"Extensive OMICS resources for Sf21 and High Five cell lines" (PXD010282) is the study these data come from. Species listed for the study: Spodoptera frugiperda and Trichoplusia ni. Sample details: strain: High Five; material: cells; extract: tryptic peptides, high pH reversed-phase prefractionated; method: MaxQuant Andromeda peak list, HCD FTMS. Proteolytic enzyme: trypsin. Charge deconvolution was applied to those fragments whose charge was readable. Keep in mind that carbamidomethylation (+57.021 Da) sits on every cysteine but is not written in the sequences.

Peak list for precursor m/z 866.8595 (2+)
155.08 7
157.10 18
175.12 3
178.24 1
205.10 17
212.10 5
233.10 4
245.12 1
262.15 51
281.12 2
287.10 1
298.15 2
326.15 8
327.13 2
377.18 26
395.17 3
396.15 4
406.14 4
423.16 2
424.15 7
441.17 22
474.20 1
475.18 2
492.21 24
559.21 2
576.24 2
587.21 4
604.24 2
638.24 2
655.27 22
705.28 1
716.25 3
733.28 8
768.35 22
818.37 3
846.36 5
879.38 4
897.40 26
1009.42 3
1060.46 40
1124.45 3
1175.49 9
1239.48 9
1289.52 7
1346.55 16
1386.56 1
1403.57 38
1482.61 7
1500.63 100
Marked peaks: 1500.63 is y13, 262.15 is y2, 1060.46 is y8, 1403.57 is y12, 377.18 is y3, 897.40 is y7, 492.21 is y4, 441.17 is int. PGGND, 768.35 is y6, 655.27 is y5, 205.10 is a2, 1346.55 is y11, 1175.49 is y9, 326.15 is int. PGGN, 155.08 is int. PG, 1482.61 is y13-H2O, 1289.52 is y10, 212.10 is int. PGG, 233.10 is b2, 879.38 is y7-H2O, 175.12 is y1, 475.18 is y4-NH3, 604.24 is int. PGGNDY, 638.24 is y5-NH3, 245.12 is y2-NH3, 1386.56 is y12-NH3, 287.10 is int. GND, 474.20 is y4-H2O
Assignment: TMPGGNDYELYN[+0.9840]DSR 99%
PTMs: deamidation on N12; Matched intensity: 84%; Bonds covered: 13 of 14; Organism: Trichoplusia ni; Residues the ladder does not order: T1-M2